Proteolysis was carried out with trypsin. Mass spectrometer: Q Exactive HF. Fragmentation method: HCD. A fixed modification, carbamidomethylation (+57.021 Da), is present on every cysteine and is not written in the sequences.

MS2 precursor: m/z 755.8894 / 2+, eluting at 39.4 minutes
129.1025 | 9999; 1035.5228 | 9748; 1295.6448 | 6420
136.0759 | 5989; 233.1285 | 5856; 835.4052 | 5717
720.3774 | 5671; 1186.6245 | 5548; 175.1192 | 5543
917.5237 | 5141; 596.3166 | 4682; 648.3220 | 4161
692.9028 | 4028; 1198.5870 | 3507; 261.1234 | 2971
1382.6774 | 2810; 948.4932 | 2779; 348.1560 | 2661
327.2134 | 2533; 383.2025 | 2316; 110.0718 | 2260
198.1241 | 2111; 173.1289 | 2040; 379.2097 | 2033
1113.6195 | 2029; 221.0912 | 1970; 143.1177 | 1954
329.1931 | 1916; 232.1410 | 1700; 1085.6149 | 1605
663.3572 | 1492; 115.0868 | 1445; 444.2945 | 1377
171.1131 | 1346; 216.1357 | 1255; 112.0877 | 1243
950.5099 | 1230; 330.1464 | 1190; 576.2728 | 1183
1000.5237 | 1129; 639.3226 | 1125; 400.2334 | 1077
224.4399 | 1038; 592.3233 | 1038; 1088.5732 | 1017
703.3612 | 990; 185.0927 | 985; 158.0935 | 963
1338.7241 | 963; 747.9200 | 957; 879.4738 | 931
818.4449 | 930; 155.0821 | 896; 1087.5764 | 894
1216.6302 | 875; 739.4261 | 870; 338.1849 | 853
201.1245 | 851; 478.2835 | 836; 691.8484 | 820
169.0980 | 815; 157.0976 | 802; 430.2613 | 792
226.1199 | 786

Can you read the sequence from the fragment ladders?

Neutral mass 1509.764 Da (precursor m/z 755.8894, 2+).

y series, read from the C-terminus, beginning at water plus a proton (19.018):
y1 175.1192: +156.1014 = R
y2 232.1410: +57.0218 = G
y3 379.2097: +147.0687 = F
y4 478.2835: +99.0738 = V
y5 592.3233: +114.0398 = N
y6 720.3774: +128.0541 = Q
y7 835.4052: +115.0278 = D
y8 948.4932: +113.0880 = L/I
y9 1035.5228: +87.0296 = S
y10 1198.5870: +163.0642 = Y
y11 1295.6448: +97.0578 = P
y12 1382.6774: +87.0326 = S
Whole peptide (MH+) minus the last y ion: 128.09 = K

It matches KSPYSIDQNVFGR, which is 1509.758 Da by calculation. Caveat: nothing in these steps tells L from I.

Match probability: 0.99
Peak annotations: y9 = 1035.5228 | y11 = 1295.6448 | immonium Y = 136.0759 | internal-PY-CO = 233.1285 | y7 = 835.4052 | y6 = 720.3774 | y1 = 175.1192 | y11++ = 648.3220 | y10 = 1198.5870 | internal-PY = 261.1234 | y12 = 1382.6774 | y8 = 948.4932 | internal-SPY = 348.1560 | b2-H2O = 198.1241 | internal-SI-CO = 173.1289 | y3 = 379.2097 | y2 = 232.1410 | b2 = 216.1357 | immonium R-NH3 = 112.0877 | internal-SPY-H2O = 330.1464 | y11-H2O++ = 639.3226 | y5 = 592.3233 | y6-NH3 = 703.3612 | internal-SP = 185.0927 | y1-NH3 = 158.0935 | internal-SI = 201.1245 | y4 = 478.2835 | y12++ = 691.8484 | internal-SP-CO = 157.0976